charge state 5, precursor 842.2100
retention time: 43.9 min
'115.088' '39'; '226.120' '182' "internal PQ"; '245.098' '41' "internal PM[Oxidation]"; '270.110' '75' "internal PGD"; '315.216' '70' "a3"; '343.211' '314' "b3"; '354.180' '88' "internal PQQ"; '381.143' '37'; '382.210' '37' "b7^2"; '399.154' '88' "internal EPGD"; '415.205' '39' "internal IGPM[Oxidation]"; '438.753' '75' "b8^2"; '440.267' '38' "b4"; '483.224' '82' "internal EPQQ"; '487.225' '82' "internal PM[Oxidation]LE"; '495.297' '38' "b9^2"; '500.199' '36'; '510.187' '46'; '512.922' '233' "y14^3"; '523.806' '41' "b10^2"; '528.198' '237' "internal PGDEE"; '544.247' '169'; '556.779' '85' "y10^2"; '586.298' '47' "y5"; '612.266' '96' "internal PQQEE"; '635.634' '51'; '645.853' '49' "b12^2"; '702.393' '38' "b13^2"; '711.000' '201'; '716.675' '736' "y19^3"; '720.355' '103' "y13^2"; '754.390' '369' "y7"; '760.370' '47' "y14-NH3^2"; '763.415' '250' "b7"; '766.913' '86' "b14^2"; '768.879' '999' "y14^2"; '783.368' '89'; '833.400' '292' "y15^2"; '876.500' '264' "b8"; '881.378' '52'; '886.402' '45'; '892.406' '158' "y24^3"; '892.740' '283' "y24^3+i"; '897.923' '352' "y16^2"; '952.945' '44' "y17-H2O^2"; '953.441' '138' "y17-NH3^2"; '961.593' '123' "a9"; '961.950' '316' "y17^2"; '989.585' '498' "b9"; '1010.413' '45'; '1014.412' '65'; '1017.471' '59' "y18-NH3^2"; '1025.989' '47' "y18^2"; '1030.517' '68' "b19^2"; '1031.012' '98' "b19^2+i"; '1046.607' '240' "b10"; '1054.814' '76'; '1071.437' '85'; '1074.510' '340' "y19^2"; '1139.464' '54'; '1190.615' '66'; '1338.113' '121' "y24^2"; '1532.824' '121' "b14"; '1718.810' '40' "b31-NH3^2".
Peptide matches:
1. RSVPPPELIGPM[Oxidation]LEPGDEEPQQEEPPTESRDPAPGQER	99%
Molecular formula: C178H280N50O66S
Calculated mass: 4205.9811 Da
Mass error: +7.7 ppm
Share of listed intensity explained: 88%
Bonds covered: 19 of 37
Protein match: X antigen family member 3 (XAGE3, Q8WTP9)
Location: 15-52

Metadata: The origin of the sample is Homo sapiens. The enzyme used for digestion was trypsin. The experiment used HCD for fragmentation.